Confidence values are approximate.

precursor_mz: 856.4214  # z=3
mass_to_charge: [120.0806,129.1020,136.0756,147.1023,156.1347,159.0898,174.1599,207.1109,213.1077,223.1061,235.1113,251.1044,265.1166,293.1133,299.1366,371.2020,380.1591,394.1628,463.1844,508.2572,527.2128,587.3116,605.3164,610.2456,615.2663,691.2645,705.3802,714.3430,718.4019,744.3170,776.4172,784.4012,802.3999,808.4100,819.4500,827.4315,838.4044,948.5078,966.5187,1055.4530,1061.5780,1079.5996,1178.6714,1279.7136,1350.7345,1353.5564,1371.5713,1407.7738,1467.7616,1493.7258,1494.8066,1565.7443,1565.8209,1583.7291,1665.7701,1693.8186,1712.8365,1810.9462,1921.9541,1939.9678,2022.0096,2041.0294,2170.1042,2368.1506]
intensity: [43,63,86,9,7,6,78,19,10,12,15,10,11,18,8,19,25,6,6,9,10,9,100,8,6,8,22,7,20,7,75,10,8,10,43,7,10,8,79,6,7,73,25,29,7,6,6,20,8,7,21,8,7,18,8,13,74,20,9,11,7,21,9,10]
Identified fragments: 371.20: y3; 508.26: y4; 605.32: y5; 718.40: y6; 819.45: y7; 966.52: y8; 1079.60: y9; 1178.67: y10; 1279.71: y11; 1350.73: y12; 1407.77: y13; 1494.81: y14; 1565.82: y15; 1810.95: y18; 1939.97: y19; 2041.03: y20; 2170.10: y21; 235.11: b2; 527.21: b4; 129.10: y1-H2O; 587.31: y5-H2O; 948.51: y8-H2O; 1061.58: y9-H2O; 1921.95: y19-H2O; 380.16: b3-H2O; 610.25: b5-H2O; 1371.57: b14-H2O; 1583.73: b16-H2O; 207.11: a2; 223.11: internal-SY-CO; 251.10: internal-SY; 265.12: internal-YE-CO; 293.11: internal-YE; 394.16: internal-YET; 120.08: Imm-F; 136.08: Imm-Y
Rank 1: FSYETEGTSASGATVIFTLPHHSK
Confidence: 99%
Chemical formula: C115H171N29O38
Precursor mass error: +3.3 ppm
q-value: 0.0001

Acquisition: Proteolytic enzyme: trypsin.